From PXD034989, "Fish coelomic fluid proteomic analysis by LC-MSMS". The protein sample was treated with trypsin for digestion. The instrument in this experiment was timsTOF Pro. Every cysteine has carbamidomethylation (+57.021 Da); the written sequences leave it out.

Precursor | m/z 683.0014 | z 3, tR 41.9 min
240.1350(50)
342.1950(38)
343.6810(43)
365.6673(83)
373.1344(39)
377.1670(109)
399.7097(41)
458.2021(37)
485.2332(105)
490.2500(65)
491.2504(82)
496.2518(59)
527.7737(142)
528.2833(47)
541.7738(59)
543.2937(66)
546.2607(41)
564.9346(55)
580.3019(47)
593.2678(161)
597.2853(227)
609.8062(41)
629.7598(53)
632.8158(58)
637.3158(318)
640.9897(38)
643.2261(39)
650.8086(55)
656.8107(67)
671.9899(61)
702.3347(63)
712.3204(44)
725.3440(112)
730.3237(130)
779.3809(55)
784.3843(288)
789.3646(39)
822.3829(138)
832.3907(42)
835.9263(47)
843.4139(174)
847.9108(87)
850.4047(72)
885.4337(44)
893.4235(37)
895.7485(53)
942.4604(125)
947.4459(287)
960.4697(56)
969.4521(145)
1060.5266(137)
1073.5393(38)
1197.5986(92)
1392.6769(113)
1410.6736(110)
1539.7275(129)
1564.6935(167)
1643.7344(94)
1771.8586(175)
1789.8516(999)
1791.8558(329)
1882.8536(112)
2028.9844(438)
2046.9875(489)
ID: EKPKDHDHIYFFLDDK - very strong
Modified residues: none | Intensity explained: 64% | Cleavages seen: 13 of 15 | Source protein: Hemopexin (hpxb, A0A674EBN8) | Location: 111-126 | Neutral mass: 2045.982 Da | Stretches of unproven order: E1-K2, D15-K16
Fragment ions:
- 377.1670: y(3) +DDK
- 490.2500: y(4) +L
- 637.3158: y(5) +F
- 784.3843: y(6) +F
- 947.4459: y(7) +Y
- 1060.5266: y(8) +I
- 1197.5986: y(9) +H
- 656.8107: y(10)^2 +D
- 725.3440: y(11)^2 +H
- 1564.6935: y(12) +D
- 564.9346: y(13)^3 +K
- 1789.8516: y(14) +P
- 597.2853: y(14)^3
- 850.4047: b(7)
- 1410.6736: b(11)
- 779.3809: b(12)^2 +F
- 835.9263: b(13)^2 +L
- 893.4235: b(14)^2 +D
- 1771.8586: y(14)-18
- 240.1350: b(2)-18
- 580.3019: b(5)-18
- 832.3907: b(7)-18
- 969.4521: b(8)-18
- 485.2332: b(8)-18^2
- 541.7738: b(9)-18^2
- 1392.6769: b(11)-18
- 1539.7275: b(12)-18
- 1882.8536: b(15)-18
- 2046.9875: p
- 593.2678: internal-PKDHD
- 730.3237: internal-PKDHDH